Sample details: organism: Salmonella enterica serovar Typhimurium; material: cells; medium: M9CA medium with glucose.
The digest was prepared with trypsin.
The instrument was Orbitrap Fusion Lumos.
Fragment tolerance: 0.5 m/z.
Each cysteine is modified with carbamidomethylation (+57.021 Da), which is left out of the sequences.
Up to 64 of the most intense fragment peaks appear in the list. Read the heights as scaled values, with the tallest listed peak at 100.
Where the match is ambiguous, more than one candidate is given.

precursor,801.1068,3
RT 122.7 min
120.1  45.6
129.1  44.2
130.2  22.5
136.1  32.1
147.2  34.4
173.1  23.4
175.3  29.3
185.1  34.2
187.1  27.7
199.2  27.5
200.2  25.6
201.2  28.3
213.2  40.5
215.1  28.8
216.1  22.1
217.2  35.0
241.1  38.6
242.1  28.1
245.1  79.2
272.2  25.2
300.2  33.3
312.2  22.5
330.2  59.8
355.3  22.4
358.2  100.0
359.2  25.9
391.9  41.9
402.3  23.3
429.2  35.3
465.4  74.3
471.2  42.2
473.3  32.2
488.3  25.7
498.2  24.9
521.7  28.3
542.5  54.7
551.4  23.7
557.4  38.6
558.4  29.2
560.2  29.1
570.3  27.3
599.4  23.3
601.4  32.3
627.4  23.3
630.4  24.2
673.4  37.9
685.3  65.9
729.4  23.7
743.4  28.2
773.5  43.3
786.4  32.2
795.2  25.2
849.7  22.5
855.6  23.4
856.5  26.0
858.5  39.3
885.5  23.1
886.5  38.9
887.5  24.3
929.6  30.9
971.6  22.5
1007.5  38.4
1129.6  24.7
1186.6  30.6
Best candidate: (carb)-MALIVDPM(ox)LATGGSVIATIDLLK
Assignment confidence: 0.35
Neutral mass: 2400.299 Da
Peak assignments:
ion	m/z
y1	147.2
y3++	187.1
y4	488.3
y5	601.4
y7	773.5
y8	886.5
y11	1129.6
y12	1186.6
y17++	858.5
b1	175.3
y1-H2O	129.1
y3-H2O	355.3
b11-H2O++	599.4
precursor-H2O+++	795.2
y8 isotope	887.5